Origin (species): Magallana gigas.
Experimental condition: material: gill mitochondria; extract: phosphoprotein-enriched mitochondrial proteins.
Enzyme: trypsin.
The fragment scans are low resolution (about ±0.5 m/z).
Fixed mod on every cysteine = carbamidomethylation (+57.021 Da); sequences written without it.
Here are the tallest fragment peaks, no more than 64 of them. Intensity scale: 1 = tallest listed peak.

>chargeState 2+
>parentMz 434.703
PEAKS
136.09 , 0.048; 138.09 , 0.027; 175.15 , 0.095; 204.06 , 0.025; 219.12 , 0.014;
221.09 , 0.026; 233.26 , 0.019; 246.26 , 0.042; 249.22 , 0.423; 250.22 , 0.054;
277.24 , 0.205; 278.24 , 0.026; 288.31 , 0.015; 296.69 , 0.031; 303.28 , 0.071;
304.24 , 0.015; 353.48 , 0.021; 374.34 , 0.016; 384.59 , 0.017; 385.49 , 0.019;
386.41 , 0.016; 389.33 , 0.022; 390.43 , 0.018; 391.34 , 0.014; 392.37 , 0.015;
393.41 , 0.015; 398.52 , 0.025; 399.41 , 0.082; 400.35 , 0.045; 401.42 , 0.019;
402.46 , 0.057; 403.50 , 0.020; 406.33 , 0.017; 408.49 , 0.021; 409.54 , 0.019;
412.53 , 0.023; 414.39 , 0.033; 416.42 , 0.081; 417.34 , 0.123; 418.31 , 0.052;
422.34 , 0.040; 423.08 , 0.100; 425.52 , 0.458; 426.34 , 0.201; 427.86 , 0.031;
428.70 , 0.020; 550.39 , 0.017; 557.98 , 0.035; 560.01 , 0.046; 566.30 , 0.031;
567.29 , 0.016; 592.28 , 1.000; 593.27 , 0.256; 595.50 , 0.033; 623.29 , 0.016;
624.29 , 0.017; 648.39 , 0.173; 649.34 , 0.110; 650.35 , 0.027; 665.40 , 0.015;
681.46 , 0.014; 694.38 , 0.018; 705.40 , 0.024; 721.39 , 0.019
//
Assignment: EM[Oxidation]FAQAR
Estimated probability: 80%
Close rivals: none found
Observed mass: 867.391 Da
Peak annotations:
175.15	y1
246.26	y2
249.22	a2
277.24	b2
425.52	precursor-18(2+)
592.28	y5
593.27	y5 iso1